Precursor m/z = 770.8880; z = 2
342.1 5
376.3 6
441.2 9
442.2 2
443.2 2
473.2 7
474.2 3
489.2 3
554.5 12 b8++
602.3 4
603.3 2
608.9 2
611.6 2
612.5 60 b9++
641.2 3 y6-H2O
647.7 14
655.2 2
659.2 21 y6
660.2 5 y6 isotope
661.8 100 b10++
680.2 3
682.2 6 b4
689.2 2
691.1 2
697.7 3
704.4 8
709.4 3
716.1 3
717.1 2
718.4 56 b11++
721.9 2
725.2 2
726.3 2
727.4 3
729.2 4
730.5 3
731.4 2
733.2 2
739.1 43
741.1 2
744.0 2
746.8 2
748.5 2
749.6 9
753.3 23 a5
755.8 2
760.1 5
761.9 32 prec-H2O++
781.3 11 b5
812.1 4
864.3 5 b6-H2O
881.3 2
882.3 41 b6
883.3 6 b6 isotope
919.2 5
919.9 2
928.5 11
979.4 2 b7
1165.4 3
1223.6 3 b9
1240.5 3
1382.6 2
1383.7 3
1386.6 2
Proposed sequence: (tmt)-HGEEVTPEDVLS
How sure: 99%
Runners-up: n/a
Mods: a TMT 6/10/11-plex tag on the N-terminus | Molecular formula: C63[13C]4H106N15[15N]O25 | Calculated monoisotopic mass: 1539.7620 Da | Precursor mass error: -0.3 ppm | Backbone bonds with an ion: 8 of 11 | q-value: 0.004 | Protein match: Pyruvate carboxylase, mitochondrial (PC, P11498) | Protein positions: 998-1009 | Measured neutral mass: 1539.761 Da | Stretches of unproven order: H1-E4

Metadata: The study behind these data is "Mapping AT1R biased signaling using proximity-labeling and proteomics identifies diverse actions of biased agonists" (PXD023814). Taxon: Homo sapiens. Conditions of this sample: material: cells (streptavidin-enriched proximity-labeled proteins); genotype: doxycycline-inducible AT1R-APEX overexpression; extract: biotin-streptavidin enrichment; method: TMT multiplexed labeling, Orbitrap. The protease used was trypsin. Fragmentation type: CID. Low-resolution MS/MS; allow 0.5 m/z on fragment masses.